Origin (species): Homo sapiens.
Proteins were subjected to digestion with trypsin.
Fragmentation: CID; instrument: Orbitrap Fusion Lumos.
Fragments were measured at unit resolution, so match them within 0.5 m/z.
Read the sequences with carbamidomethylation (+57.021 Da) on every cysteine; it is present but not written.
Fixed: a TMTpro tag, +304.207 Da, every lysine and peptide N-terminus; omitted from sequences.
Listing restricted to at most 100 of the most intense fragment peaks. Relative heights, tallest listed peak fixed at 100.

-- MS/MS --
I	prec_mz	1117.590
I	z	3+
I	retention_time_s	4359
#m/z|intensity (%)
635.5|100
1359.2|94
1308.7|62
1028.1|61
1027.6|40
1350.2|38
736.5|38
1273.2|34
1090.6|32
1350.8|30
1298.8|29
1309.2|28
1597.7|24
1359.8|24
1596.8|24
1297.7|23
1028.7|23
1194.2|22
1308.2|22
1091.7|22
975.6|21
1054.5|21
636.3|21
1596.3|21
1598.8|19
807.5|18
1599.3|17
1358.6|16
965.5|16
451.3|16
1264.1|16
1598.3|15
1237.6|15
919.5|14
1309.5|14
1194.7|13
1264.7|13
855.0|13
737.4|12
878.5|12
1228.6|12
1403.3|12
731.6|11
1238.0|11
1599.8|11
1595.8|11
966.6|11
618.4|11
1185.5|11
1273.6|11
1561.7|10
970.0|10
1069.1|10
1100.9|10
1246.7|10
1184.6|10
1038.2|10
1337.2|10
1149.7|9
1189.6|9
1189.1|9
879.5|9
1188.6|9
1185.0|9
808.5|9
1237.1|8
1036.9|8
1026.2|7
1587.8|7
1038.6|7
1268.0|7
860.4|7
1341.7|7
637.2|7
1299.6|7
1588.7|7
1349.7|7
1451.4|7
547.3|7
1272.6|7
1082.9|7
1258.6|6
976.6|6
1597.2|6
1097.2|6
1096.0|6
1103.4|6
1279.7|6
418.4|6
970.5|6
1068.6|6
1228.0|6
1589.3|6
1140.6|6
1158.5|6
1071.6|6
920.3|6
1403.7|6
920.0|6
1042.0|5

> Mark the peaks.
451.3,y1
635.5,y3
736.5,y4
807.5,y5
878.5,y6
965.5,y7
1297.7,y11
1038.2,y15(2+)
1188.6,y18(2+)
418.4,b1
547.3,b2
618.4,b3
731.6,b4
975.6,b6
1090.6,b7
855.0,b10(2+)
919.5,b11(2+)
970.0,b12(2+)
1027.6,b13(2+)
1272.6,b19(2+)
1308.2,b20(2+)
1279.7,y11-18
1258.6,b9-18
1184.6,b17-18(2+)
1349.7,b21-18(2+)
737.4,y4 M+1
808.5,y5 M+1
879.5,y6 M+1
966.6,y7 M+1
976.6,b6 M+1
1091.7,b7 M+1

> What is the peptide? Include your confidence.
LEAIEDDSVKETDSSSASAATPSK
Confidence: 99%

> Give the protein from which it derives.
Ubiquitin carboxyl-terminal hydrolase 14 (USP14, P54578), residues 215 to 238.

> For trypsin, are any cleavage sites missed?
1, namely after K10.

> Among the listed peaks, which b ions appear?
b1, b2, b3, b4, b6, b7, b10, b11, b12, b13, b19 and b20.